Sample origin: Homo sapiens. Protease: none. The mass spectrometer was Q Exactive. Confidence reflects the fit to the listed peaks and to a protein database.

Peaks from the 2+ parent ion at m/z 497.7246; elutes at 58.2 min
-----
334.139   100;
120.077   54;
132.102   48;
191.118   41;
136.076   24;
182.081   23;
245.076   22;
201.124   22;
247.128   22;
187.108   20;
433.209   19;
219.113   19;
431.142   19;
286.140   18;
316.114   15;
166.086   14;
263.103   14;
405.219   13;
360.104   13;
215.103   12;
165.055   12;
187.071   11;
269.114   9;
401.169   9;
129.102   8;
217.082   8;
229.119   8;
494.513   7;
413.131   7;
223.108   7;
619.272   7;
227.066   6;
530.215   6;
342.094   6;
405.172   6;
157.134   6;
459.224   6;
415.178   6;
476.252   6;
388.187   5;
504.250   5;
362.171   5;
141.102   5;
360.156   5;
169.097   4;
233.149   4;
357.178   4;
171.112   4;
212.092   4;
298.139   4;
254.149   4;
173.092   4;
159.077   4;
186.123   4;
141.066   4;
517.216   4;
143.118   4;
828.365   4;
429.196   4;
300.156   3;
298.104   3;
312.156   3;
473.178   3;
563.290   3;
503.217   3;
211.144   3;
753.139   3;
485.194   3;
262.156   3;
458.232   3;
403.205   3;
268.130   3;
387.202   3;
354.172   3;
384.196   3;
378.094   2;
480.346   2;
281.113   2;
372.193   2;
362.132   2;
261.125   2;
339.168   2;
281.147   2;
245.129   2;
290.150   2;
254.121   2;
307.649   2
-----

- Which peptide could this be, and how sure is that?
  AFDVADEDI
Probability: 0.99

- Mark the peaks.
  132.102 → y1
247.128 → y2
219.113 → b2
334.139 → b3
433.209 → b4
504.250 → b5
619.272 → b6
229.119 → y2-H2O
191.118 → a2
476.252 → a5
286.140 → int. DVA
298.104 → int. ADE-H2O
316.114 → int. ADE
342.094 → int. DED-H2O
360.104 → int. DED
362.171 → int. FDV
401.169 → int. DVAD
431.142 → int. ADED